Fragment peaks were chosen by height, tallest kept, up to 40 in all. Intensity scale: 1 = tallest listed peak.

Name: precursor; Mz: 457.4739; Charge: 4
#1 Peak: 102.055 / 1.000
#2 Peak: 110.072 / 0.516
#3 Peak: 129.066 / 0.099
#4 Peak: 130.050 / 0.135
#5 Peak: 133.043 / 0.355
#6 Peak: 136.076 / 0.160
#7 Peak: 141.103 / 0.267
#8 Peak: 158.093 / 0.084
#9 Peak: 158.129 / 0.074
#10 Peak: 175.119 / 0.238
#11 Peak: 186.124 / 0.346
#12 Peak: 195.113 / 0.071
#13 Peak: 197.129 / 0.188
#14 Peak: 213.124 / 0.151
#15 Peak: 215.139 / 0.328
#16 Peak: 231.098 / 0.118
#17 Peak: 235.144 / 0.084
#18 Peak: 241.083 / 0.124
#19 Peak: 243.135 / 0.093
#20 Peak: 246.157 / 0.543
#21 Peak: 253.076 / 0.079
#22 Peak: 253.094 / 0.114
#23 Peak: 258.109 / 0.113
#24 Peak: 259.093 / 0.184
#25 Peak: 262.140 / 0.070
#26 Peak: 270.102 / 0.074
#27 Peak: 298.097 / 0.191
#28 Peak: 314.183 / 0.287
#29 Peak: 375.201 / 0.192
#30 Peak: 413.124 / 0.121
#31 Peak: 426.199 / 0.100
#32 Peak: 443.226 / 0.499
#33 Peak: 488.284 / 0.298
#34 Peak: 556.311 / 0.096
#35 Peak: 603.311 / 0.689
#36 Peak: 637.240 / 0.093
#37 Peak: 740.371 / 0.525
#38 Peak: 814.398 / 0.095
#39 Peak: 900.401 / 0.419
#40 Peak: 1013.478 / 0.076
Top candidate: [Carbamidomethyl]-KQELEEIC[Carbamidomethyl]HDLEAR, probability 90%
Modifications: carbamidomethylation on the N-terminus and carbamidomethylation on C8 | Chemical formula: C75H123N23O28S | Mass error: +2.0 ppm | Species: Homo sapiens | Stretches of unproven order: none
Annotation: 175.119 = y(1), 246.157 = y(2), 375.201 = y(3), 488.284 = y(4), 603.311 = y(5), 740.371 = y(6), 900.401 = y(7), 1013.478 = y(8), 186.124 = b(1), 314.183 = b(2), 443.226 = b(3), 556.311 = b(4), 814.398 = b(6), 158.093 = y(1)-NH3, 426.199 = b(3)-NH3, 158.129 = a(1), 215.139 = internal EL-CO, 231.098 = internal EE-CO, 241.083 = internal EE-H2O, 243.135 = internal EL, 253.094 = internal HD, 258.109 = internal QE, 259.093 = internal EE, 270.102 = internal C[Carbamidomethyl]H-CO, 298.097 = internal C[Carbamidomethyl]H, 413.124 = internal C[Carbamidomethyl]HD, 102.055 = immonium E, 110.072 = immonium H, 133.043 = immonium C(cam)

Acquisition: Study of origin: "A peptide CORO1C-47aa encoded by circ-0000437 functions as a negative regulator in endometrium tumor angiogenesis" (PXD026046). Sampled organism(s): Homo sapiens. Recorded for this sample: strain: Ishikawa; material: cells; treatment: anti-HA immunoprecipitation. Proteolysis: trypsin. Fragmentation by HCD; spectra measured on LTQ Orbitrap Elite.